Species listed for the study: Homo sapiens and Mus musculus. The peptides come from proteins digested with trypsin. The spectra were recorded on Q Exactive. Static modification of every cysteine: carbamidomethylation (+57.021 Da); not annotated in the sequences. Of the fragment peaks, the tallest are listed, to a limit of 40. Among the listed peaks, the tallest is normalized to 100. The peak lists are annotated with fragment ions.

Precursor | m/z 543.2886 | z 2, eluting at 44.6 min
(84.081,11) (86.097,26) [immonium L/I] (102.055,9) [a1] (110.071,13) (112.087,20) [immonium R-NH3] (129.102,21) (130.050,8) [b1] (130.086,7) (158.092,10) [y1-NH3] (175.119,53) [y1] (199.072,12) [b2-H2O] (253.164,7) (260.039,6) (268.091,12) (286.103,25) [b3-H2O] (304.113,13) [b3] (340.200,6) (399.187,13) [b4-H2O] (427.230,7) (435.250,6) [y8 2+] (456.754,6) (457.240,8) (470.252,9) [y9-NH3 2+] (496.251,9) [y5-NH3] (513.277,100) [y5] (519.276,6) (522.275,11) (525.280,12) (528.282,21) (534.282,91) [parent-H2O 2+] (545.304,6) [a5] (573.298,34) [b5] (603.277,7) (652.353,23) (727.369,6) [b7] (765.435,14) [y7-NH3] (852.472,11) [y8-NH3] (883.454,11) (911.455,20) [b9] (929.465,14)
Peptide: (ac)-SSSLRPGPSR
Conf.: secure, 99%
Error: +0.1 ppm; Share of listed intensity explained: 70%; Cleavages seen: 6 of 9; From protein: Acyl-coenzyme A diphosphatase NUDT19 (NUDT19, A8MXV4); Position in protein: 2-11; Protein's organism: Homo sapiens; Observed mass: 1084.563 Da; Order not fixed by the main ion series: L4-R5, P6-G7, P8-S9